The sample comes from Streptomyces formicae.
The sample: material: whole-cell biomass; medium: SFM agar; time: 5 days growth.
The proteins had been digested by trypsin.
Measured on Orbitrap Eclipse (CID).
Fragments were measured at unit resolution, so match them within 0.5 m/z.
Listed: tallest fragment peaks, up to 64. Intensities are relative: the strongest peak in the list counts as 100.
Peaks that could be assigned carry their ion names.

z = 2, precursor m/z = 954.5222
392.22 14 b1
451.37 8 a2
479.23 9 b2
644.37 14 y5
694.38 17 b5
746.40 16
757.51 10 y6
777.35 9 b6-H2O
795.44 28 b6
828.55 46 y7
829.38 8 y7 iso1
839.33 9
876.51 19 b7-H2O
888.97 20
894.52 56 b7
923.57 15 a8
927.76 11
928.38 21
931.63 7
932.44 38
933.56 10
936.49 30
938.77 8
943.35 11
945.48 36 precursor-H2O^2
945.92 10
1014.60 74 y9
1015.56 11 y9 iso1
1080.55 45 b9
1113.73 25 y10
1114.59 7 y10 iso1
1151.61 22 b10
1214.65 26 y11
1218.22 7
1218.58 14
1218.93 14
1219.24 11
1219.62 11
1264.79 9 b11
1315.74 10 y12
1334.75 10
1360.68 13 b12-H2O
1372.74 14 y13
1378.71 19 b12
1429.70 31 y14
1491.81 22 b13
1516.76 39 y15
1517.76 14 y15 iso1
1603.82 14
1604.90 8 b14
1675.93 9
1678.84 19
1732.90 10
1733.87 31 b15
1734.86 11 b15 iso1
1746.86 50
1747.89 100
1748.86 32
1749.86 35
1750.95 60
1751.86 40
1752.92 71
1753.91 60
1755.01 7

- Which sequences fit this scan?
  (tmtpro)-SSGGTTVGEALNILER (high)

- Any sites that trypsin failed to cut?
  Zero.

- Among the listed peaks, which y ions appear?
  y5, y6, y7, y9, y10, y11, y12, y13, y14 and y15.

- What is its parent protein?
  Glutathione hydrolase proenzyme (KY5_6696, A0A291QJS0), residues 287 to 302.

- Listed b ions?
  b1, b2, b5, b6, b7, b9, b10, b11, b12, b13, b14 and b15.